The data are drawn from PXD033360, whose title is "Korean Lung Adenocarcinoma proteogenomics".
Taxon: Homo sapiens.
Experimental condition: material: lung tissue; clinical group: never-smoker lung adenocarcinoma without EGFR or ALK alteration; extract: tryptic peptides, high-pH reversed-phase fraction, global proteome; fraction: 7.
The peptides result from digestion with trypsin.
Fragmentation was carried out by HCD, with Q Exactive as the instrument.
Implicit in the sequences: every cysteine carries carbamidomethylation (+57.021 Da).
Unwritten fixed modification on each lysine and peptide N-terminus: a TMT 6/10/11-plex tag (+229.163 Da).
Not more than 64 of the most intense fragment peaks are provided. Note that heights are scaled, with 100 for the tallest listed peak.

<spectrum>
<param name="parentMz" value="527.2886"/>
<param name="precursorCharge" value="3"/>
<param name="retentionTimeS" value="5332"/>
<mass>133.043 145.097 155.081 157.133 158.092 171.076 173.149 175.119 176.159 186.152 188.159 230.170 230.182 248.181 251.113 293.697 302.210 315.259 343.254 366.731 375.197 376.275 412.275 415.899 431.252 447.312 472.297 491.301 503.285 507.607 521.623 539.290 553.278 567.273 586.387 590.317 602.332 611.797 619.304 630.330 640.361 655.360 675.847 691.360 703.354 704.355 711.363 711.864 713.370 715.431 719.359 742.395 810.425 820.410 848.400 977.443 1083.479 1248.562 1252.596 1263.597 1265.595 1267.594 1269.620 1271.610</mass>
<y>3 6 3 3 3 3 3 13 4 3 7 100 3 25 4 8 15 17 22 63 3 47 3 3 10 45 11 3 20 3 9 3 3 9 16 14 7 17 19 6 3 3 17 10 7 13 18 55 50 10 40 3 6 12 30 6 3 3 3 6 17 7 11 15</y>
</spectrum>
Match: ICSEEERAK 99%
Modifications: only the fixed ones
Calculated monoisotopic mass: 1578.8441 Da
Bonds covered: 8 of 8
Residues whose order the peaks leave open: none
Peak assignments: immonium C(cam) at 133.043; cleaved tag at 230.170; y3-NH3++ at 293.697; y3++ at 302.210; a1 at 315.259; b1 at 343.254; y4++ at 366.731; y1 at 376.275; y5++ at 431.252; y2 at 447.312; b2 at 503.285; y7++ at 539.290; b7++ at 567.273; y3-NH3 at 586.387; b3 at 590.317; y8++ at 619.304; a4 at 691.360; y4-NH3 at 715.431; b4 at 719.359; a5 at 820.410; b5 at 848.400; b6 at 977.443